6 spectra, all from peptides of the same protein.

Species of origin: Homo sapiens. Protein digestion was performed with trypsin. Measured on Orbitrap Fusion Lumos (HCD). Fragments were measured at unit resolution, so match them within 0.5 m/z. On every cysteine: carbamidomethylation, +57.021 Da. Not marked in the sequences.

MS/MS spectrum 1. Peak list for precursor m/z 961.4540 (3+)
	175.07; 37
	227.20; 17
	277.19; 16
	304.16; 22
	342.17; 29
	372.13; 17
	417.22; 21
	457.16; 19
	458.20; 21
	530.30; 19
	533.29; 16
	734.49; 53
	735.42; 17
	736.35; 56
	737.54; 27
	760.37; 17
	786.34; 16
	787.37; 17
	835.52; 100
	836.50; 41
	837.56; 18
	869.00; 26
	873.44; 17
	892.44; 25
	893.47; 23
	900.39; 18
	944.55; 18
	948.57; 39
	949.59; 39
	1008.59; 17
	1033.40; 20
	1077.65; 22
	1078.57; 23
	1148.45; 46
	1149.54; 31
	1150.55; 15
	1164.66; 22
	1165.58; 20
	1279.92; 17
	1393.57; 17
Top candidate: KMCLLNWSDPEDDGGSEITGFIIER
Reliability: 99%
Peak labels:
	175.07; 37 y1
	227.20; 17 none
	277.19; 16 none
	304.16; 22 y2
	342.17; 29 none
	372.13; 17 none
	417.22; 21 y3
	457.16; 19 none
	458.20; 21 none
	530.30; 19 y4
	533.29; 16 b4
	734.49; 53 y6
	735.42; 17 y6 13C
	736.35; 56 b12-H2O++
	737.54; 27 none
	760.37; 17 b6
	786.34; 16 none
	787.37; 17 none
	835.52; 100 y7
	836.50; 41 y7 13C
	837.56; 18 none
	869.00; 26 none
	873.44; 17 none
	892.44; 25 none
	893.47; 23 none
	900.39; 18 none
	944.55; 18 none
	948.57; 39 y8
	949.59; 39 none
	1008.59; 17 none
	1033.40; 20 b8
	1077.65; 22 y9
	1078.57; 23 none
	1148.45; 46 b9
	1149.54; 31 b9 13C
	1150.55; 15 none
	1164.66; 22 y10
	1165.58; 20 y10 13C
	1279.92; 17 none
	1393.57; 17 y13

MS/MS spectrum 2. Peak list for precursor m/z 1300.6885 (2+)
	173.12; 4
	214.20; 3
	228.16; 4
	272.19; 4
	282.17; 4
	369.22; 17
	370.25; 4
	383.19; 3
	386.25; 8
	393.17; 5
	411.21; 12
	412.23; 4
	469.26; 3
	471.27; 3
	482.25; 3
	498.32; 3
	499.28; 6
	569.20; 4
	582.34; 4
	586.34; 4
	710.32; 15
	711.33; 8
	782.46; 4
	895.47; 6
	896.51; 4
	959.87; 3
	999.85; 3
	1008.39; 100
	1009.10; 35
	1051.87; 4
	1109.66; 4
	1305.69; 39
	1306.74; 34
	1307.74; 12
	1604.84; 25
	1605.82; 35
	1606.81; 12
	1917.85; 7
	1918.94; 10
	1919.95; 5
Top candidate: TAVNISPPSEPSDPVTILAENVPPR
Reliability: 99%
Peak labels:
	173.12; 4 b2
	214.20; 3 none
	228.16; 4 none
	272.19; 4 none
	282.17; 4 none
	369.22; 17 y3
	370.25; 4 y3 13C
	383.19; 3 none
	386.25; 8 b4
	393.17; 5 none
	411.21; 12 none
	412.23; 4 none
	469.26; 3 none
	471.27; 3 a5
	482.25; 3 b5-NH3
	498.32; 3 none
	499.28; 6 b5
	569.20; 4 b6-NH3
	582.34; 4 y5
	586.34; 4 b6
	710.32; 15 none
	711.33; 8 y6
	782.46; 4 y7
	895.47; 6 y8
	896.51; 4 y8 13C
	959.87; 3 none
	999.85; 3 none
	1008.39; 100 y9 or y19++
	1009.10; 35 none
	1051.87; 4 none
	1109.66; 4 y10
	1305.69; 39 y12
	1306.74; 34 y12 13C
	1307.74; 12 none
	1604.84; 25 y15
	1605.82; 35 none
	1606.81; 12 none
	1917.85; 7 y18
	1918.94; 10 y18 13C
	1919.95; 5 none

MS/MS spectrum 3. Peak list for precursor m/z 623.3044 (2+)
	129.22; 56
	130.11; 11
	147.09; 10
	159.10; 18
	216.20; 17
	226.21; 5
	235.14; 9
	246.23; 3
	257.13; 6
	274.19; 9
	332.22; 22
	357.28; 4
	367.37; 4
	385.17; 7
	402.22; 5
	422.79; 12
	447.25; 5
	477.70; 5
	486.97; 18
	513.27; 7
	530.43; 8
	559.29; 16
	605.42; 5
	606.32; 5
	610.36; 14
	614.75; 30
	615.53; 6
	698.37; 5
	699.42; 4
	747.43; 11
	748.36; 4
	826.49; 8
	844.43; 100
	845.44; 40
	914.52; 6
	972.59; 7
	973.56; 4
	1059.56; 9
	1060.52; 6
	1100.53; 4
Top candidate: WSKPHYDGGAK
Reliability: 99%
Peak labels:
	129.22; 56 y1-H2O
	130.11; 11 none
	147.09; 10 y1
	159.10; 18 none
	216.20; 17 none
	226.21; 5 none
	235.14; 9 none
	246.23; 3 a2
	257.13; 6 none
	274.19; 9 b2
	332.22; 22 y4
	357.28; 4 none
	367.37; 4 none
	385.17; 7 b3-NH3
	402.22; 5 b3
	422.79; 12 y8++
	447.25; 5 y5
	477.70; 5 none
	486.97; 18 y9++
	513.27; 7 none
	530.43; 8 y10++
	559.29; 16 none
	605.42; 5 none
	606.32; 5 none
	610.36; 14 y6
	614.75; 30 precursor-H2O++
	615.53; 6 none
	698.37; 5 none
	699.42; 4 none
	747.43; 11 y7
	748.36; 4 y7 13C
	826.49; 8 y8-H2O
	844.43; 100 y8
	845.44; 40 y8 13C
	914.52; 6 b7
	972.59; 7 y9
	973.56; 4 y9 13C
	1059.56; 9 y10
	1060.52; 6 y10 13C
	1100.53; 4 none

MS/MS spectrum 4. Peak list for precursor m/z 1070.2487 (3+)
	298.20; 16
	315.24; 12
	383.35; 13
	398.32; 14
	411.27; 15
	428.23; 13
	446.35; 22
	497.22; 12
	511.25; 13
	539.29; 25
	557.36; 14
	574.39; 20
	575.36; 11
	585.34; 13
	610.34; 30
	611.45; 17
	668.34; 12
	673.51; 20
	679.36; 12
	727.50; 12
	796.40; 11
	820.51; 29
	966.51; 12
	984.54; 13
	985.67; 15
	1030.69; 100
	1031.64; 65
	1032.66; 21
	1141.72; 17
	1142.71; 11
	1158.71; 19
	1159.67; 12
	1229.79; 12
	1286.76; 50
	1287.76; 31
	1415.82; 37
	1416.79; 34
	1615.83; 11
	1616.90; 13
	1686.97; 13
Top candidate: LNSLTVVAGEPAELQASIEGAQPIFVQWLK
Reliability: 99%
Peak labels:
	298.20; 16 b3-NH3
	315.24; 12 b3
	383.35; 13 none
	398.32; 14 none
	411.27; 15 b4-NH3
	428.23; 13 b4 or y3-H2O
	446.35; 22 y3
	497.22; 12 none
	511.25; 13 b5-H2O
	539.29; 25 none
	557.36; 14 y4-NH3
	574.39; 20 y4
	575.36; 11 none
	585.34; 13 none
	610.34; 30 b6-H2O
	611.45; 17 none
	668.34; 12 none
	673.51; 20 y5
	679.36; 12 none
	727.50; 12 b7
	796.40; 11 none
	820.51; 29 y6
	966.51; 12 b10-H2O
	984.54; 13 b10
	985.67; 15 none
	1030.69; 100 y8
	1031.64; 65 y8 13C
	1032.66; 21 none
	1141.72; 17 y9-NH3
	1142.71; 11 y9-NH3 13C
	1158.71; 19 y9
	1159.67; 12 y9 13C
	1229.79; 12 y10
	1286.76; 50 y11
	1287.76; 31 y11 13C
	1415.82; 37 y12
	1416.79; 34 y12 13C
	1615.83; 11 y14
	1616.90; 13 y14 13C
	1686.97; 13 y15

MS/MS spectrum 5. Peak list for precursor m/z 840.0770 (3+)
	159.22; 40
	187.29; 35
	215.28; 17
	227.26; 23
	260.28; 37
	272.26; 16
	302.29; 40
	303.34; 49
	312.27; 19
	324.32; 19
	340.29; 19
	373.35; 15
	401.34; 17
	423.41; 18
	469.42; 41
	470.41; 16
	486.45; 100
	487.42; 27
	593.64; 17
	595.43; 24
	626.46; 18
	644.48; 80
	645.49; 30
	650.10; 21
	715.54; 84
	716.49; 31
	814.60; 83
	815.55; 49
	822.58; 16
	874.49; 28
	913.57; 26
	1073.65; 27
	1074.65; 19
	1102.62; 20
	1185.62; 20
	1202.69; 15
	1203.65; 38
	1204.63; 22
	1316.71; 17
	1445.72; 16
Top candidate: SVDVTEKDPMTLECVVAGTPELK
Reliability: 90%
Peak labels:
	159.22; 40 a2
	187.29; 35 b2
	215.28; 17 none
	227.26; 23 none
	260.28; 37 y2
	272.26; 16 none
	302.29; 40 b3
	303.34; 49 none
	312.27; 19 none
	324.32; 19 none
	340.29; 19 none
	373.35; 15 a4
	401.34; 17 b4
	423.41; 18 none
	469.42; 41 none
	470.41; 16 none
	486.45; 100 y4
	487.42; 27 y4 13C
	593.64; 17 none
	595.43; 24 none
	626.46; 18 y6-H2O
	644.48; 80 y6
	645.49; 30 y6 13C
	650.10; 21 b12-H2O++ or y12-NH3++
	715.54; 84 y7
	716.49; 31 y7 13C
	814.60; 83 y8
	815.55; 49 y8 13C
	822.58; 16 none
	874.49; 28 b8
	913.57; 26 y9
	1073.65; 27 y10
	1074.65; 19 none
	1102.62; 20 b10
	1185.62; 20 b11-H2O or y11-NH3
	1202.69; 15 y11
	1203.65; 38 b11
	1204.63; 22 b11 13C
	1316.71; 17 b12
	1445.72; 16 b13

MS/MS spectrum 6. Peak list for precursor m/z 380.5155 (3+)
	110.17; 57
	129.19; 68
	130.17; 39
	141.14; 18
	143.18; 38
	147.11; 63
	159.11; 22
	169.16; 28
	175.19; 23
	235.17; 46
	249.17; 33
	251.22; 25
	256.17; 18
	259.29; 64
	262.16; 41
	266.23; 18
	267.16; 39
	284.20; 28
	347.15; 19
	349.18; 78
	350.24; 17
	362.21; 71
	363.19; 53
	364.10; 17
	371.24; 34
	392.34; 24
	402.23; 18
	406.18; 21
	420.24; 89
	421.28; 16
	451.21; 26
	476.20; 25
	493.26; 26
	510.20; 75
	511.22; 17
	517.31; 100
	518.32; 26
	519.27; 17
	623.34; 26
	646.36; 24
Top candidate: NEHELPASDK
Reliability: 99%
Peak labels:
	110.17; 57 immonium H
	129.19; 68 y1-H2O
	130.17; 39 none
	141.14; 18 none
	143.18; 38 none
	147.11; 63 y1
	159.11; 22 none
	169.16; 28 none
	175.19; 23 y3++
	235.17; 46 none
	249.17; 33 none
	251.22; 25 none
	256.17; 18 none
	259.29; 64 y5++
	262.16; 41 y2
	266.23; 18 none
	267.16; 39 none
	284.20; 28 none
	347.15; 19 none
	349.18; 78 y3
	350.24; 17 y3 13C
	362.21; 71 none
	363.19; 53 none
	364.10; 17 none
	371.24; 34 none
	392.34; 24 none
	402.23; 18 y4-H2O
	406.18; 21 none
	420.24; 89 y4
	421.28; 16 y4 13C
	451.21; 26 none
	476.20; 25 none
	493.26; 26 b4-NH3
	510.20; 75 b4
	511.22; 17 b4 13C
	517.31; 100 y5
	518.32; 26 y5 13C
	519.27; 17 none
	623.34; 26 b5
	646.36; 24 none

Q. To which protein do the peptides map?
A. Titin (TTN, Q8WZ42).